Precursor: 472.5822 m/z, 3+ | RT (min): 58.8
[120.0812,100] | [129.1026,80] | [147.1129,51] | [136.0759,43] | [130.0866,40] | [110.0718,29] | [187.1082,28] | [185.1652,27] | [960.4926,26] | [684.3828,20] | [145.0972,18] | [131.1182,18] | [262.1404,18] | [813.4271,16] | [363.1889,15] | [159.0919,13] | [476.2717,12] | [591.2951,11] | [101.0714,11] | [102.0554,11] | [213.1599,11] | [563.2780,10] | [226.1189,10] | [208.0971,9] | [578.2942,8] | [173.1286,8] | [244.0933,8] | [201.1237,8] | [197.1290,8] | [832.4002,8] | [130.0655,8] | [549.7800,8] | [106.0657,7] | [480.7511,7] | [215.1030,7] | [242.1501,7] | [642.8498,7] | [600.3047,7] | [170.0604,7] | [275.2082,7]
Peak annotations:
101.0714  imm(Q)
102.0554  imm(E)
120.0812  imm(F)
129.1026  y1-H2O
130.0866  y1-NH3
136.0759  imm(Y)
147.1129  y1
187.1082  internal DV-CO
201.1237  y2-NH3
215.1030  internal DV
242.1501  b2
244.0933  internal QD
480.7511  y7^2+
684.3828  y5
813.4271  y6
960.4926  y7
Matches:
1. LQDVFEFRYAK | almost certain
Molecular formula: C67H98N16O18
Monoisotopic mass: 1414.7245 Da
Source protein: Bromodomain-containing protein 2 (Brd2, Q7JJ13)
Species: Mus musculus
Order not shown by the fragments: L1-Q2, D3-V4, F7-A10

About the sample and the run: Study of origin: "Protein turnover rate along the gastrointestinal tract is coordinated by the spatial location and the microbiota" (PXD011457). The sample derives from Mus musculus. Experimental condition: fraction: SAX fraction pH 3. For digestion, trypsin was used. Peptide fragmentation: HCD.